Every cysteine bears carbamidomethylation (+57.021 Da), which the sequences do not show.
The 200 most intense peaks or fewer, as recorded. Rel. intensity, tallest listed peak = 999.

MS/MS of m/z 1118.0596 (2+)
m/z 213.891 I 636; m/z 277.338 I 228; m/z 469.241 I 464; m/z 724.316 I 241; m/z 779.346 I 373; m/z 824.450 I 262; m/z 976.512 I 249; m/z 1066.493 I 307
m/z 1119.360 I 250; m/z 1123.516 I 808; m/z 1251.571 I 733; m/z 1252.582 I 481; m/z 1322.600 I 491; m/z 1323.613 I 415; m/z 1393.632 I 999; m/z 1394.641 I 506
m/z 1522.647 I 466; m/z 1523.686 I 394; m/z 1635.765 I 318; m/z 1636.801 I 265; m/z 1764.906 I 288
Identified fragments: 779.35: y6, 1066.49: y8 +SK[Lactyl], 1123.52: y9 +G, 1251.57: y10 +Q, 1322.60: y11 +A, 1393.63: y12 +A, 1635.77: y14 +LE, 824.45: b9-H2O, 1252.58: y10 M+1, 1323.61: y11 M+1, 1394.64: y12 M+1
Top hit: ISVATGALEAAQGSK[Lactyl]SQCQTR [0.40]

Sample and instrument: organism=Homo sapiens. Sample conditions: strain: HepG2; material: cells; health: hepatoblastoma; genotype: SIRT1 knockout; extract: lysine lactylation peptide enrichment (pan anti-Kla). Proteolysis was carried out with trypsin. The fragmentation method was HCD, and the measurements were made on Q Exactive HF.